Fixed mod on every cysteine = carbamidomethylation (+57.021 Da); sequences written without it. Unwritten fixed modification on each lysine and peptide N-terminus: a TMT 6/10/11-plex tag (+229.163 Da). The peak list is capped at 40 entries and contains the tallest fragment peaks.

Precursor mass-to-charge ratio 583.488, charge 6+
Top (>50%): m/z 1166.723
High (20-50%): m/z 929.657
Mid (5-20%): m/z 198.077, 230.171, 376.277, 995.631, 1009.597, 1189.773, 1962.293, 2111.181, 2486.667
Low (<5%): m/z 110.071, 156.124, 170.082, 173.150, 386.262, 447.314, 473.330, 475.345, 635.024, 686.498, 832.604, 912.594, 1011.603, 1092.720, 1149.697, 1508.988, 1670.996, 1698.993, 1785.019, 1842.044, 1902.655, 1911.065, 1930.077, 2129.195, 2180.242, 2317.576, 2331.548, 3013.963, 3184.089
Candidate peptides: {"VKPET(ph)PPRQSHSGSIS(ph)PYPKVK": "50%", "VKPET(ph)PPRQSHSGS(ph)ISPYPKVK": "20%", "VKPETPPRQS(ph)HSGSIS(ph)PYPKVK": "10%", "VKPETPPRQSHS(ph)GSIS(ph)PYPKVK": "10%"}
The site of the modification is ambiguous.
Protein: Serine/arginine repetitive matrix protein 2 (SRRM2, Q9UQ35)
Species: Homo sapiens
Annotation (first sequence): 929.657 = y4 | 230.171 = whole tag | 995.631 = b5-H3PO4 | 376.277 = y1 | 1189.773 = y6 | 1092.720 = y5 | 110.071 = immonium H | 1842.044 = b13-H3PO4 | 686.498 = b2 | 832.604 = y3 | 475.345 = y2 | 1785.019 = b12-H3PO4 | 912.594 = b4

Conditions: The material is from Homo sapiens. Sample conditions: strain: iPSC line with NKX2-1 GFP and SFTPC tdTomato reporters; material: iPSC-derived alveolar epithelial type 2 cells; genotype: doxycycline-inducible KRAS G12D in AAVS1; extract: phosphopeptide enrichment; tmt mix: doxycycline vs vehicle. Protease used: trypsin. Spectra were acquired on Q Exactive HF-X. Multiply charged fragments may be listed at their singly charged m/z, since the data were charge-deconvoluted.